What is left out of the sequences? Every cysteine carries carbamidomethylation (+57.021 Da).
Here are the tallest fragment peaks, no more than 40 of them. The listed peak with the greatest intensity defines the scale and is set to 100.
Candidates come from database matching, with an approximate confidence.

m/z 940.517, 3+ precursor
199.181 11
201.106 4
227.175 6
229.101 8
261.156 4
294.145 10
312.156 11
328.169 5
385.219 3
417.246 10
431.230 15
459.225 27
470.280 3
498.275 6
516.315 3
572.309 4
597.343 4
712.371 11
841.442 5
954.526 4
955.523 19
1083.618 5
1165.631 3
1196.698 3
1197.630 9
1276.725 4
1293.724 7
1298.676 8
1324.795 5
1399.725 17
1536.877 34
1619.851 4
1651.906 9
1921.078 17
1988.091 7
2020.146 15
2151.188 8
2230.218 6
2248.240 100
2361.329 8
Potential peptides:
* (-17.03)-QTVFLPMVGLVDPDKLKPNDLVGVNK	confident, 99%
Backbone bonds with an ion: 15 of 25
From protein: 26S proteasome regulatory subunit 6A (RPT5, P33297)
Location: 125-150
Neutral mass: 2818.529 Da
Order not fixed by the main ion series: Q1-V3, G9-V11, P13-D14, P18-L21, G23-V24, N25-K26
Labelled peaks:
199.181 11 n/a
201.106 4 PM-CO internal
227.175 6 n/a
229.101 8 PM internal
261.156 4 y2
294.145 10 b3-H2O
312.156 11 b3
328.169 5 PMV internal
385.219 3 n/a
417.246 10 y4
431.230 15 a4
459.225 27 b4
470.280 3 n/a
498.275 6 PMVGL internal
516.315 3 y5
572.309 4 b5
597.343 4 PMVGLV internal
712.371 11 n/a
841.442 5 y8-NH3
954.526 4 n/a
955.523 19 y9
1083.618 5 y10
1165.631 3 n/a
1196.698 3 y11
1197.630 9 n/a
1276.725 4 n/a
1293.724 7 n/a
1298.676 8 n/a
1324.795 5 y12
1399.725 17 n/a
1536.877 34 y14
1619.851 4 n/a
1651.906 9 y15
1921.078 17 y18
1988.091 7 n/a
2020.146 15 y19
2151.188 8 y20
2230.218 6 y21-H2O
2248.240 100 y21
2361.329 8 y22

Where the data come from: The sample originates from Saccharomyces cerevisiae. The sample: material: affinity pull-down eluate. Protein cleavage by trypsin. Measured on Orbitrap Fusion Lumos. Note that fragments of known charge are reported as if singly charged.